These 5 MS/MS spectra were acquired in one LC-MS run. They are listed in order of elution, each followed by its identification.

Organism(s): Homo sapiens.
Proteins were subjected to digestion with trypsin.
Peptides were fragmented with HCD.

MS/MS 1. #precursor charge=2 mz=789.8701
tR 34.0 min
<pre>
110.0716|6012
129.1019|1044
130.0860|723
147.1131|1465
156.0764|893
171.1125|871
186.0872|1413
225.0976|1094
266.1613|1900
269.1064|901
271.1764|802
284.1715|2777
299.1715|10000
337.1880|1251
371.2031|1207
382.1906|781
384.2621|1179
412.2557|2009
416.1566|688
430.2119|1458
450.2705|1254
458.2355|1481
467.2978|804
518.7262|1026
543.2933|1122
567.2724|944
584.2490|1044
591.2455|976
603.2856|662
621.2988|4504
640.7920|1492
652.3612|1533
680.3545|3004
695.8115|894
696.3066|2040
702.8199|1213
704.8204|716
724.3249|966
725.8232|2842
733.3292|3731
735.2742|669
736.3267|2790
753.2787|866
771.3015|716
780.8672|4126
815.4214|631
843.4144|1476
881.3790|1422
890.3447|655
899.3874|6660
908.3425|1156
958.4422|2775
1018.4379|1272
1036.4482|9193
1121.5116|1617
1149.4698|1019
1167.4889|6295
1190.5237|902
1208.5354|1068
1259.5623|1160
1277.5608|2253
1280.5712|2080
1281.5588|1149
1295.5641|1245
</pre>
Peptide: IGQLMHYDYSSHK
Confidence: very high
Other possibilities: -
Calculated monoisotopic mass: 1577.7297 Da
Precursor mass error: -2.5 ppm
Order not fixed by the main ion series: none
Labelled peaks:
imm(H): 110.07
y1-H2O: 129.10
y1-NH3: 130.09
y1: 147.11
b2: 171.11
internal GQ: 186.09
internal SH: 225.10
y2-H2O: 266.16
internal MH: 269.11
a3: 271.18
y2: 284.17
b3: 299.17
y3: 371.20
internal LMH: 382.19
a4: 384.26
b4: 412.26
internal HYD: 416.16
internal GQLM: 430.21
y4: 458.24
y8 2+: 518.73
b5: 543.29
y9 2+: 584.25
y5-H2O: 603.29
y5: 621.30
y10 2+: 640.79
a6: 652.36
b6: 680.35
y11-H2O 2+: 695.81
y11-NH3 2+: 696.31
y11 2+: 704.82
y12-H2O 2+: 724.32
y12 2+: 733.33
y6: 736.33
precursor-H2O 2+: 780.87
a7: 815.42
b7: 843.41
y7-H2O: 881.38
y7: 899.39
b8: 958.44
y8-H2O: 1018.44
y8: 1036.45
b9: 1121.51
y9-H2O: 1149.47
y9: 1167.49
b10-H2O: 1190.52
b10: 1208.54
b11-H2O: 1277.56
y10: 1280.57
b11: 1295.56

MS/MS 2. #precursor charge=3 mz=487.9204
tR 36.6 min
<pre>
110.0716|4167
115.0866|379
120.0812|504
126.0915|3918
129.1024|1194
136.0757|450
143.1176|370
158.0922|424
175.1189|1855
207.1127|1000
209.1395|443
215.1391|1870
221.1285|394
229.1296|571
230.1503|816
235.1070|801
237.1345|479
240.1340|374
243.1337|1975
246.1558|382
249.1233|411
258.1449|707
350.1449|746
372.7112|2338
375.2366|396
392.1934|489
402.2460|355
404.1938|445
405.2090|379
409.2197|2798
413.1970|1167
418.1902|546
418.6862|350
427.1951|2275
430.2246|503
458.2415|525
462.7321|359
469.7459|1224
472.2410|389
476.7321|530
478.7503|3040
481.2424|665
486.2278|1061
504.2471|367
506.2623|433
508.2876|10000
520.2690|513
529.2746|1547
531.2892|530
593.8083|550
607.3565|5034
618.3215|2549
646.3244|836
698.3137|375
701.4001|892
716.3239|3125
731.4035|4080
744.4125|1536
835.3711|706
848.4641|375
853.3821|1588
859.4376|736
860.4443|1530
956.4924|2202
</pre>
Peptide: [+42.0106]-KSFTPDHVVYAR
Confidence: very high
Other possibilities: -
Calculated monoisotopic mass: 1460.7412 Da
Precursor mass error: -1.3 ppm
Order not fixed by the main ion series: none
Labelled peaks:
imm(H): 110.07
imm(F): 120.08
imm(Y): 136.08
a1: 143.12
y1-NH3: 158.09
y1: 175.12
internal SF-CO: 207.11
internal HV-CO: 209.14
internal FT-CO: 221.13
y2-NH3: 229.13
a2: 230.15
internal SF: 235.11
internal HV: 237.13
b2-H2O: 240.13
y2: 246.16
internal FT: 249.12
b2: 258.14
internal PDH: 350.14
y6 2+: 372.71
y3-NH3: 392.19
b3: 405.21
y3: 409.22
y7 2+: 430.22
y8-H2O 2+: 469.75
y8 2+: 478.75
b4: 506.26
y4: 508.29
y9-H2O 2+: 520.27
y9 2+: 529.27
y10-H2O 2+: 593.81
y5: 607.36
y11 2+: 646.32
y6: 744.41
y7: 859.44
y8: 956.49

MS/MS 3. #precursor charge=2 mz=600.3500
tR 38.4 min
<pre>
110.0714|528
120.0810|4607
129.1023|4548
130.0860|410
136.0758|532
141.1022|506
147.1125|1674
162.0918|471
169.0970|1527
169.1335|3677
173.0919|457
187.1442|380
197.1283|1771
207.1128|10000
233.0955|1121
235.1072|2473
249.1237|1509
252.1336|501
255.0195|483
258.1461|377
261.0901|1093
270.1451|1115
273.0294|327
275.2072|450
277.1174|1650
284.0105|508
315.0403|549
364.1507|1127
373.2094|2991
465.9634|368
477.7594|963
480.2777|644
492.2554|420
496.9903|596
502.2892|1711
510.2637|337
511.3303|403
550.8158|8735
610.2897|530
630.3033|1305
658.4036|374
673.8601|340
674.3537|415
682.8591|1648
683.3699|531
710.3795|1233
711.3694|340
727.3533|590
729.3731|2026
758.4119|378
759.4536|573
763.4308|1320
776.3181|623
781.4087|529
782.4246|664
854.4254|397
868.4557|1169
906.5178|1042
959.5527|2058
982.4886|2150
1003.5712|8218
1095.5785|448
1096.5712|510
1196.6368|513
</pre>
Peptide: VPPFTFHVKK
Confidence: very high
Other possibilities: -
Calculated monoisotopic mass: 1198.6863 Da
Precursor mass error: -0.7 ppm
Order not fixed by the main ion series: H7-V8
Labelled peaks:
imm(H): 110.07
imm(F): 120.08
y1-H2O: 129.10
y1-NH3: 130.09
y1: 147.11
a2: 169.13
b2: 197.13
y2: 275.21
y8 2+: 502.29
y4: 511.33
y9 2+: 550.82
internal PFTFH: 630.30
y5: 658.40
internal PPFTFH: 727.35
internal PFTFHV: 729.37
y6: 759.45
y7: 906.52
y8: 1003.57

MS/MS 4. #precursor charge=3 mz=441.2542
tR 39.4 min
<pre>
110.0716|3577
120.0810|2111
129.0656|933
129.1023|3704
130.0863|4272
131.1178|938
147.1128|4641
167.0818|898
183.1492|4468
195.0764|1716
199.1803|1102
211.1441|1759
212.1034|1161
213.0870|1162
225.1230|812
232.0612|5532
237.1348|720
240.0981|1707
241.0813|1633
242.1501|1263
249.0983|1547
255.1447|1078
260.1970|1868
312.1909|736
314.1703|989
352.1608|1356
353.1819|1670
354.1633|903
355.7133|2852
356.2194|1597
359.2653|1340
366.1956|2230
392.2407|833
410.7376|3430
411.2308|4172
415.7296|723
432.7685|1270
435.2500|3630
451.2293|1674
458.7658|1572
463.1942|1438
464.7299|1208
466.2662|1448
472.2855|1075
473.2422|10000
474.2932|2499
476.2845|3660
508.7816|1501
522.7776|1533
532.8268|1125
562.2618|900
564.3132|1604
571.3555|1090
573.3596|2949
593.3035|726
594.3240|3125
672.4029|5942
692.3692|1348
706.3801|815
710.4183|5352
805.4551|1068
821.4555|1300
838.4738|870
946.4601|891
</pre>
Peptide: QEILQHVDVIK
Confidence: very high
Other possibilities: -
Calculated monoisotopic mass: 1320.7402 Da
Precursor mass error: +0.5 ppm
Order not fixed by the main ion series: Q1-E2
Labelled peaks:
imm(H): 110.07
y1-H2O: 129.10
y1-NH3: 130.09
y1: 147.11
internal HV: 237.13
b2-H2O: 240.10
b2-NH3: 241.08
internal LQ: 242.15
y2: 260.20
internal VDV: 314.17
internal HVD: 352.16
b3-H2O: 353.18
b3-NH3: 354.16
y6 2+: 355.71
internal EIL: 356.22
y3: 359.27
b6-H2O 2+: 366.20
y7-H2O 2+: 410.74
y7-NH3 2+: 411.23
b7-H2O 2+: 415.73
precursor-H2O 3+: 435.25
internal HVDV: 451.23
b4-H2O: 466.27
b8-H2O 2+: 473.24
y4: 474.29
y8 2+: 476.28
b9-H2O 2+: 522.78
y9 2+: 532.83
y5: 573.36
b5-H2O: 594.32
y6: 710.42
y7-NH3: 821.46
y7: 838.47
b8-NH3: 946.46

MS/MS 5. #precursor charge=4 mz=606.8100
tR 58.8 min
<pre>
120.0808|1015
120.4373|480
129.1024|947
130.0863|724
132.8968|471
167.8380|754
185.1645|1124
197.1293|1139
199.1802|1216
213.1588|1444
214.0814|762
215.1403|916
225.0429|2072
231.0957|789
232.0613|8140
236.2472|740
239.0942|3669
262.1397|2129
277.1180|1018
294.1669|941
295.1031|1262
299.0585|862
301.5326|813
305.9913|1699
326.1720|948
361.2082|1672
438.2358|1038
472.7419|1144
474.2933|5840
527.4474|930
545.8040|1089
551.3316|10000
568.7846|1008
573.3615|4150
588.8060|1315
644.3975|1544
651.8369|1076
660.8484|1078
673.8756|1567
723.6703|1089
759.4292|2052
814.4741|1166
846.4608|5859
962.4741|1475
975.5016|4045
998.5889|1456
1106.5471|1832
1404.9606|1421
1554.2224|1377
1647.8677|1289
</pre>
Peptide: GSSPDVHALLEITEESDAVLVDK
Confidence: high
Other possibilities: -
Calculated monoisotopic mass: 2423.2068 Da
Precursor mass error: +1.7 ppm
Order not fixed by the main ion series: G1-E11, I12-T13, D22-K23
Labelled peaks:
y1-H2O: 129.10
y1-NH3: 130.09
b3-H2O: 214.08
y2: 262.14
y3: 361.21
y4: 474.29
y5: 573.36
y6: 644.40
b13-H2O 2+: 651.84
b13 2+: 660.85
y7: 759.43
y8: 846.46
y9: 975.50
b11: 1106.55